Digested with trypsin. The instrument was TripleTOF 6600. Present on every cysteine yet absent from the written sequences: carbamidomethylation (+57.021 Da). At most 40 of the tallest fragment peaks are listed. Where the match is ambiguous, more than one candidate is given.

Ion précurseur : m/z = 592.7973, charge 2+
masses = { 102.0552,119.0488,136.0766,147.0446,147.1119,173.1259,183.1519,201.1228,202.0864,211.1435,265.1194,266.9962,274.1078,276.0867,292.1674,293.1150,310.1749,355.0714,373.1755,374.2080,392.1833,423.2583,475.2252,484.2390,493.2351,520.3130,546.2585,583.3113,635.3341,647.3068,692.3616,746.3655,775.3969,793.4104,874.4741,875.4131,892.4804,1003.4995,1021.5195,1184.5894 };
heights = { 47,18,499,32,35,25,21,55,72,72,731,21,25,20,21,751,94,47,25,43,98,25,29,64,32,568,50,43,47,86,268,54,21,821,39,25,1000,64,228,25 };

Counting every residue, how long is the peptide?
10 residues long.

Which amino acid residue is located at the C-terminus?
K = lysine.

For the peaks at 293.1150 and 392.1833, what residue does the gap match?
Taking the difference yields 99.0683, in agreement with valine (V), residue mass 99.0684.

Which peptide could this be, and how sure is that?
YEVTGDPLYK
Estimated confidence: confident, 99%

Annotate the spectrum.
* 147.1119 = y1
* 310.1749 = y2
* 423.2583 = y3
* 520.3130 = y4
* 635.3341 = y5
* 692.3616 = y6
* 793.4104 = y7
* 892.4804 = y8
* 1021.5195 = y9
* 293.1150 = b2
* 392.1833 = b3
* 493.2351 = b4
* 875.4131 = b8
* 292.1674 = y2-H2O
* 775.3969 = y7-H2O
* 874.4741 = y8-H2O
* 1003.4995 = y9-H2O
* 475.2252 = b4-H2O
* 265.1194 = a2
* 1184.5894 = prec
* 201.1228 = int VT
* 211.1435 = int PL
* 374.2080 = int PLY
* 102.0552 = Imm-E
* 136.0766 = Imm-Y

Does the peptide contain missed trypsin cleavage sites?
Missed sites: 0.